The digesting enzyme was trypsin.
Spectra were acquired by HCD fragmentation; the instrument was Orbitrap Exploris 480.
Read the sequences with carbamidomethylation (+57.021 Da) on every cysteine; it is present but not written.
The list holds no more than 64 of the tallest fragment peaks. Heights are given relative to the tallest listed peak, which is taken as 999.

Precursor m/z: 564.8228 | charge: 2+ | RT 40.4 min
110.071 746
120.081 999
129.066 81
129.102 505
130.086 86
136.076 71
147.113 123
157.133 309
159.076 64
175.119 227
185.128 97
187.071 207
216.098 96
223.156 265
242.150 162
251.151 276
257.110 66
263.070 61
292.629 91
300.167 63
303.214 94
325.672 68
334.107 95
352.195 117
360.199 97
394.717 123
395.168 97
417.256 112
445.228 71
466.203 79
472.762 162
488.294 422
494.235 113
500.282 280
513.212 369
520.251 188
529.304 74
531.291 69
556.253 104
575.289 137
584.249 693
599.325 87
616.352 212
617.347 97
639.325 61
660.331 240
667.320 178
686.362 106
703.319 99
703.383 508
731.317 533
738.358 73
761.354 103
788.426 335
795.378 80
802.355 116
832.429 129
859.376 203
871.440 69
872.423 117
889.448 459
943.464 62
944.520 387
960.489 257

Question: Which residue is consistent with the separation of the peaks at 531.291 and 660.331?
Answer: The spacing of 129.040 matches glutamate (E), whose residue mass is 129.043.

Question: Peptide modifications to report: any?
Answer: No, none to report.

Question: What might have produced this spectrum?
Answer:
- AIGVKEENIR: confident

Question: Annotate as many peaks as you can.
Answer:
mz,ion
157.13,a2
175.12,y1
185.13,b2
242.15,b3
394.72,y6²⁺
472.76,y8²⁺
529.30,y9²⁺
531.29,y4
660.33,y5
788.43,y6
944.52,y8

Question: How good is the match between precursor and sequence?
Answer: The expected m/z is 564.8222, making the error +1.0 ppm.

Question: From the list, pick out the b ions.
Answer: b2 and b3.

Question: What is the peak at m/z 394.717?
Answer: Peak m/z 394.717 -> y6²⁺: the last 6 residues (KEENIR), charge 2+.

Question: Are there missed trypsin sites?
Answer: 1, C-terminal to K5.